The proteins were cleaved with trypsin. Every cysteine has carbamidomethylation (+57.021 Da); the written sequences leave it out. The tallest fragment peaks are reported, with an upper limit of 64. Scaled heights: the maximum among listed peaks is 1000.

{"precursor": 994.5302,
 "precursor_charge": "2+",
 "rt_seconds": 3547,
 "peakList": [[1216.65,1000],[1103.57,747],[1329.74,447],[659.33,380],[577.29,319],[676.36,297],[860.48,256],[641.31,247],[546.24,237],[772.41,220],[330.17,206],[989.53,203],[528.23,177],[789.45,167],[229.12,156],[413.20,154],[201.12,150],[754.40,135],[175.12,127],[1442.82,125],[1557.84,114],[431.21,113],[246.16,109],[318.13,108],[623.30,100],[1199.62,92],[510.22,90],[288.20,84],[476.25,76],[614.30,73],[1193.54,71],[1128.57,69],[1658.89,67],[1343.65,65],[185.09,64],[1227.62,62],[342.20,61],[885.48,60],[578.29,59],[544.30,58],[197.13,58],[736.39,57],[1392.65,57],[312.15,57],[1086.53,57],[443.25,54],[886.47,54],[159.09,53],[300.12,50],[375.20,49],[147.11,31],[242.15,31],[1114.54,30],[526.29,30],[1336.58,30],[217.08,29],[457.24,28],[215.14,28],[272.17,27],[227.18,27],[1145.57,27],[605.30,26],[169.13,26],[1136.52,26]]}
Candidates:
- DLTTDLIINEAIVTTEAR, 0.99
Modified residues: none | Precursor mass error: -0.8 ppm | Bond coverage: 16 of 17
Peaks accounted for:
175.12 y1
197.13 internal-LT-18
201.12 a2
215.14 internal-LT
217.08 internal-TD
227.18 internal-LI
229.12 b2
246.16 y2
300.12 internal-TTD-18
312.15 b3-18
318.13 internal-TTD
330.17 b3
342.20 internal-DLI
375.20 y3
413.20 b4-18
431.21 b4
443.25 internal-TDLI
476.25 y4
528.23 b5-18
546.24 b5
577.29 y5
641.31 b6-18
659.33 b6
676.36 y6
754.40 b7-18
772.41 b7
789.45 y7
860.48 y8
885.48 b8
989.53 y9
1086.53 y10-17
1103.57 y10
1128.57 b10
1199.62 b11
1216.65 y11
1329.74 y12
1442.82 y13
1557.84 y14
1658.89 y15